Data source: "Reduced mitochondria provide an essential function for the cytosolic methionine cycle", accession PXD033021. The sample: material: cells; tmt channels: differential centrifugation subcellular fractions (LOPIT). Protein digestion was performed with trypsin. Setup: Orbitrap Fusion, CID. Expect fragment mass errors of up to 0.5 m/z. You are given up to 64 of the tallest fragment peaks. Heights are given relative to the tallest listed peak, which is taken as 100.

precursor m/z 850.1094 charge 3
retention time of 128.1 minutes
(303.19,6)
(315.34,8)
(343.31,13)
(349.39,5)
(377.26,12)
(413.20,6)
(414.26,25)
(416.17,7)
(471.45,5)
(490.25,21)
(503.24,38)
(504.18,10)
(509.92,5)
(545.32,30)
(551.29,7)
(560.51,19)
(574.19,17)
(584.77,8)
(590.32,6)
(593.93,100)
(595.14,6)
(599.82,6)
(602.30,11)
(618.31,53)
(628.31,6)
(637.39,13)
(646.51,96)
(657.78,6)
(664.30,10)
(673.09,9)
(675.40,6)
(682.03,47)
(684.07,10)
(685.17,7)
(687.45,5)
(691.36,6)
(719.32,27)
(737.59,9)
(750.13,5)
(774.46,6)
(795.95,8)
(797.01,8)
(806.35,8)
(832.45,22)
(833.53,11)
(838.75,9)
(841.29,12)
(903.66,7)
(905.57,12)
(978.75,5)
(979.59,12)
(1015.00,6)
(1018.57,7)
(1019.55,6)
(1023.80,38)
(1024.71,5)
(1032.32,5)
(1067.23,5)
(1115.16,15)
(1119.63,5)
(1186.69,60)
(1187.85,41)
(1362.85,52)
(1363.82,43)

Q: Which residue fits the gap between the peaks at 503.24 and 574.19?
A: The gap equals 70.95 and corresponds to alanine (A), which has a residue mass of 71.04.

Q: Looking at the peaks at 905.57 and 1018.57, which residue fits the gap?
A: Here the gap is 113.00, a match for leucine or isoleucine (L/I) with its residue mass of 113.08.

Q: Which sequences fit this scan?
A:
#1 (+229.16)-LQFTGELTDGAPGEESLASIQR (secure, 99%)

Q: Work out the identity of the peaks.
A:
y2	303.19
a1	315.34
b1	343.31
y3	416.17
b2	471.45
y4	503.24
y4 iso1	504.18
y10(2+)	545.32
b8(2+)	560.51
y5	574.19
y11-H2O(2+)	584.77
a3	590.32
y11(2+)	593.93
b3	618.31
b10(2+)	646.51
y13(2+)	657.78
b11-H2O(2+)	673.09
b11(2+)	682.03
y6	687.45
b4	719.32
b13-H2O(2+)	750.13
y7	774.46
y8	903.66
b6	905.57
b7	1018.57
b7 iso1	1019.55
b18(2+)	1023.80
b19(2+)	1067.23
b8	1119.63
y11	1186.69
b11	1362.85
b11 iso1	1363.82

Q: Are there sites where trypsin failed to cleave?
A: None were missed.

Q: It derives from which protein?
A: EF-hand domain-containing protein (PAPYR_1404, A0ABQ8UUU8), residues 71 to 92.